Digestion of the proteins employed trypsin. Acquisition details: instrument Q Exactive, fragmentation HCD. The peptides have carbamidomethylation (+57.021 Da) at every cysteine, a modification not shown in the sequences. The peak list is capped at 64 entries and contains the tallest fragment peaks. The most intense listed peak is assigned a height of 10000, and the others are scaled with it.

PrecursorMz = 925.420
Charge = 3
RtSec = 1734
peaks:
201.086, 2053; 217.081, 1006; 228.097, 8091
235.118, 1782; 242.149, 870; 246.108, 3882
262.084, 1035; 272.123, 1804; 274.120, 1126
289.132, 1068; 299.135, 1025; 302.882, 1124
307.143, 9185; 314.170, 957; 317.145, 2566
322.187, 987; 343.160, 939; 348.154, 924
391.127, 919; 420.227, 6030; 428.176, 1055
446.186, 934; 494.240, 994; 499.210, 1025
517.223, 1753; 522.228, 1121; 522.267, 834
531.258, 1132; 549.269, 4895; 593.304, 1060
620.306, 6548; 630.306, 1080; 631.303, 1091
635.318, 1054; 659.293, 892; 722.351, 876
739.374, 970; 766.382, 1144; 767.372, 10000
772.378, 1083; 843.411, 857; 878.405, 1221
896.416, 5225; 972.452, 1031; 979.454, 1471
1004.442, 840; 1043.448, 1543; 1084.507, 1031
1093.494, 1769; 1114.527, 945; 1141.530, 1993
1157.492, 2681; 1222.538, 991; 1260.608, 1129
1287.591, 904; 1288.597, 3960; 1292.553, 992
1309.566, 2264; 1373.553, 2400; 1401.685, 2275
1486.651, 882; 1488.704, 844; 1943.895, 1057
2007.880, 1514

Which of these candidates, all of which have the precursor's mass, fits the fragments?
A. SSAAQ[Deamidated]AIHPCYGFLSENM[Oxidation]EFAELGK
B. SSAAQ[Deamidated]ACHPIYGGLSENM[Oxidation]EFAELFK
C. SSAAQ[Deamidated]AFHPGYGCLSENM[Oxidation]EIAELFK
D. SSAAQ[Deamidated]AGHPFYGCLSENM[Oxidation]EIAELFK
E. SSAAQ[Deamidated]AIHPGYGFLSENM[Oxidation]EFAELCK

E. Matched b and y fragment ions: 8 for A, 4 for B, 5 for C, 5 for D and 23 for E.

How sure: almost certain
Annotated peaks: 767.372 is b8; 307.143 is y2; 228.097 is b3-H2O; 620.306 is y5; 420.227 is y3; 896.416 is y7; 549.269 is y4; 1288.597 is b13; 246.108 is b3; 1157.492 is y9; 317.145 is b4; 1373.553 is y11; 1401.685 is b14; 1309.566 is y11-CH4SO; 201.086 is int(AQ[Deamidated]); 1141.530 is b12; 272.123 is int(AAQ[Deamidated]); 235.118 is int(HP); 1093.494 is y9-CH4SO; 517.223 is b6; 1043.448 is y8; 2007.880 is b19; 979.454 is y8-CH4SO; 878.405 is y7-H2O; 531.258 is y4-H2O; 274.120 is int(LC); 522.228 is y8^2; 630.306 is b7; 289.132 is y2-H2O; 428.176 is b5-H2O; 635.318 is int(PGYGFL); 262.084 is int(NM[Oxidation]); 1084.507 is b11; 299.135 is b4-H2O; 499.210 is b6-H2O; 217.081 is int(SE); 1222.538 is y10-CH4SO; 322.187 is int(AIH); 739.374 is a8; 314.170 is int(Q[Deamidated]AI); 343.160 is int(AAQ[Deamidated]A); 446.186 is b5; 348.154 is int(EFA); 391.127 is int(ENM[Oxidation]); 1486.651 is y12; 1488.704 is b15; 1004.442 is b19^2